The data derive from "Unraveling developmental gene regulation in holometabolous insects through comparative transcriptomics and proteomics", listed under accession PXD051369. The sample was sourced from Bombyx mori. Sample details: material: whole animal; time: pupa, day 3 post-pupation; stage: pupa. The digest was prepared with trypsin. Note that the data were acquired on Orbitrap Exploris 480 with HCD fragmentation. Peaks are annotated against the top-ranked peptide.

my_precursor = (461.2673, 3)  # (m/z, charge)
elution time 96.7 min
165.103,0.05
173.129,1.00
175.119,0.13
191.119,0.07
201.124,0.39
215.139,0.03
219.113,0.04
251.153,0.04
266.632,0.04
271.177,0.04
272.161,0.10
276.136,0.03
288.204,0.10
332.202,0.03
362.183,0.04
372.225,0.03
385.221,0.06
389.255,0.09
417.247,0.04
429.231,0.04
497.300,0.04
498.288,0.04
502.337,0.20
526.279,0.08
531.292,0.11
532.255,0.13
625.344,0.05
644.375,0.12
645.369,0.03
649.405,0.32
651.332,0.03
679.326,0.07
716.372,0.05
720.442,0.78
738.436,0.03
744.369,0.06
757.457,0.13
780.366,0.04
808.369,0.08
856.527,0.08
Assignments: y1 at 175.119 | y2 at 288.204 | y3 at 417.247 | y4 at 531.292 | y5 at 644.375 | y6 at 757.457 | y7 at 856.527 | y8 2+ at 497.300 | b2 at 276.136 | b4 at 526.279 | b5 at 625.344 | b6 at 738.436 | y2-NH3 at 271.177 | a4 at 498.288
Suggested sequence: FQLHVLLNELR
How sure: good, 90%
PTMs: none; Precursor mass error: -5.6 ppm; Intensity explained: 21%; Bond coverage: 9 of 10; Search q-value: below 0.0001; Residues the ladder does not order: F1-Q2